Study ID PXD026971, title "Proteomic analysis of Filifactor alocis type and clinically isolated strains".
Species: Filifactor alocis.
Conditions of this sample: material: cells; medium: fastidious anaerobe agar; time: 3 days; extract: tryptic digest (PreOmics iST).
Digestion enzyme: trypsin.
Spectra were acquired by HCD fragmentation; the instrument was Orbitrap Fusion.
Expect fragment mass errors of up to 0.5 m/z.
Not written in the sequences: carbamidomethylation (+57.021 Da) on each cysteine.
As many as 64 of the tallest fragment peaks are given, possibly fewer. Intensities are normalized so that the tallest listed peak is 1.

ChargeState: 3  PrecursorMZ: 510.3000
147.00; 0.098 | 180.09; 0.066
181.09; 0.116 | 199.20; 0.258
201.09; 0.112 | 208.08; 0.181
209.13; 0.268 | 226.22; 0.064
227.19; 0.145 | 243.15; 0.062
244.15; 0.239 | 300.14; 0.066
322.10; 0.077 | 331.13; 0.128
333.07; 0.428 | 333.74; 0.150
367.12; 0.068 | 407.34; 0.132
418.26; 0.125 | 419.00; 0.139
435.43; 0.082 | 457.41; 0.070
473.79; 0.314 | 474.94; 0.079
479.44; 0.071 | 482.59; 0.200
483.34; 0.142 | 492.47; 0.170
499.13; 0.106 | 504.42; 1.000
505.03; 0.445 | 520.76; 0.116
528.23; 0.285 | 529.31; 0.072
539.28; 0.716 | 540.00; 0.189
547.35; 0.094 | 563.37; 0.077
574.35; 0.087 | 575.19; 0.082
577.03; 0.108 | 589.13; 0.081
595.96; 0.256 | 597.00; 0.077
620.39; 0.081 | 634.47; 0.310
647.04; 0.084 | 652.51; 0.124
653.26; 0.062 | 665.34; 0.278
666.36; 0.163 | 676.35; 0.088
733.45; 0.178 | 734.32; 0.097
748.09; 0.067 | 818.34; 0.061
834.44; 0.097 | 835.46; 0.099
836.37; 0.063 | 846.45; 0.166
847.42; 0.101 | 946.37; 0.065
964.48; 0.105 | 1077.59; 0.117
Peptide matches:
#1 QPIILEGIHGLNPK | 99%
Molecular formula: C70H117N19O19 | Error: +0.6 ppm | Bonds covered: 9 of 13 | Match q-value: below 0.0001
Explained peaks: 147.00 -> y1, 244.15 -> y2, 528.23 -> y5, 665.34 -> y6, 333.07 -> y6²⁺, 835.46 -> y8, 418.26 -> y8²⁺, 964.48 -> y9, 482.59 -> y9²⁺, 1077.59 -> y10, 539.28 -> y10²⁺, 595.96 -> y11²⁺, 652.51 -> y12²⁺, 818.34 -> y8-NH3, 473.79 -> y9-H2O²⁺, 208.08 -> b2-H2O, 209.13 -> b2-NH3, 547.35 -> b5-H2O, 676.35 -> b6-H2O, 367.12 -> b7-H2O²⁺, 846.45 -> b8-H2O, 492.47 -> b9-H2O²⁺, 520.76 -> b10-H2O²⁺, 634.47 -> b12-H2O²⁺, 435.43 -> y12³⁺ or b4-NH3, 504.42 -> precursor-H2O³⁺, 529.31 -> y5 isotope, 836.37 -> y8 isotope, 847.42 -> b8-H2O isotope